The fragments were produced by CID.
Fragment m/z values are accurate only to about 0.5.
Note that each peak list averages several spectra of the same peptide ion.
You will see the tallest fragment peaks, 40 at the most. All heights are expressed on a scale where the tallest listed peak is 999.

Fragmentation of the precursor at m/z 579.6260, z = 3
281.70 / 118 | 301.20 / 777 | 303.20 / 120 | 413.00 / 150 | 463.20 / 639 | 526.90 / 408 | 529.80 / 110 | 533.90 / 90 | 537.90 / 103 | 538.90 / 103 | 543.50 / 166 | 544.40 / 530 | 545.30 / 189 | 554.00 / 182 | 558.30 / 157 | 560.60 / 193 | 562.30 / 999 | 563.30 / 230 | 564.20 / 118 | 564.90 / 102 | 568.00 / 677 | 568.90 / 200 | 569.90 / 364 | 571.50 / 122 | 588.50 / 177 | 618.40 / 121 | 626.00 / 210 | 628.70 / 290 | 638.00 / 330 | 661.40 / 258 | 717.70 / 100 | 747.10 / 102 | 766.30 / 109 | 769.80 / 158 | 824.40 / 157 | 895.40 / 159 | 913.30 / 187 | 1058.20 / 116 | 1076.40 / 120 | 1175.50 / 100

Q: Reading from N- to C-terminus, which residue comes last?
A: R (arginine).

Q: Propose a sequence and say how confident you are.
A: {"EGVSNLALEYVVC(cam)QR": "99%"}

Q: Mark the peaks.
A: 281.70 -> y4^2+, 303.20 -> y2, 413.00 -> y6^2+, 463.20 -> y3, 529.80 -> b10-18^2+, 533.90 -> y8^2+, 544.40 -> y4-18, 545.30 -> y4-18 13C, 562.30 -> y4, 563.30 -> y4 13C, 588.50 -> b11^2+, 626.00 -> y10^2+, 638.00 -> b12^2+, 661.40 -> y5, 824.40 -> y6, 895.40 -> b9-18, 1076.40 -> b10, 1175.50 -> b11

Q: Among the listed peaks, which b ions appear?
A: b10, b11 and b12.

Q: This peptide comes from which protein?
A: Trehalose-phosphatase (tpp1, P78875), residues 446 to 460.